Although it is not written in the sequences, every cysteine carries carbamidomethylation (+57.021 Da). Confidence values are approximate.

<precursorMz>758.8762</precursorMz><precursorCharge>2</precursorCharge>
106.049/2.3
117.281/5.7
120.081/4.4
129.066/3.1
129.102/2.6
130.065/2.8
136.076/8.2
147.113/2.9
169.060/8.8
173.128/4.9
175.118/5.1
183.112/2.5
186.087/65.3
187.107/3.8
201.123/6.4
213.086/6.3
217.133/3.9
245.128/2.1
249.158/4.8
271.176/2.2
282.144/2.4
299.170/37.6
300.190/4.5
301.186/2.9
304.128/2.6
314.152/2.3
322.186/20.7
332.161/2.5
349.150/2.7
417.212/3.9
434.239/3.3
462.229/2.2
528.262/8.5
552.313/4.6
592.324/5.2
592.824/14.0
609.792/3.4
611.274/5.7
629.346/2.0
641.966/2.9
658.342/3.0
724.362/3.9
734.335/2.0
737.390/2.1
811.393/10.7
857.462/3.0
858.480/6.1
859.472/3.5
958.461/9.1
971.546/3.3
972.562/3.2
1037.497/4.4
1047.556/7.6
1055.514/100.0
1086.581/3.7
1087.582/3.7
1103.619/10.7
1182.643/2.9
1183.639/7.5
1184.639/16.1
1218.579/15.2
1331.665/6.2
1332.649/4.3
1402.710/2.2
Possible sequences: {"GQLYPFSLSSDFR": 0.99}
Explained intensity: 68%
Order not shown by the fragments: G1-Q2, S9-D11
Ion assignments:
mz,ion
175.118,y1
322.186,y2
611.274,y5
724.362,y6
811.393,y7
958.461,y8
1055.514,y9
528.262,y9++
1218.579,y10
609.792,y10++
1331.665,y11
186.087,b2
299.170,b3
462.229,b4
1037.497,y9-H2O
169.060,b2-NH3
282.144,b3-NH3
271.176,a3
434.239,a4
173.128,internal SL-CO
183.112,internal SL-H2O
201.123,internal SL
217.133,internal PF-CO
245.128,internal PF
314.152,internal PFS-H2O
332.161,internal PFS
120.081,imm. F
136.076,imm. Y

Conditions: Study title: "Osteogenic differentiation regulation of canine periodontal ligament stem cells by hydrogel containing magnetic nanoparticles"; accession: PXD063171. Derived from Canis lupus lupus. Conditions of this sample: material: periodontal ligament stem cells. Digestion of the proteins employed trypsin. Run on Q Exactive.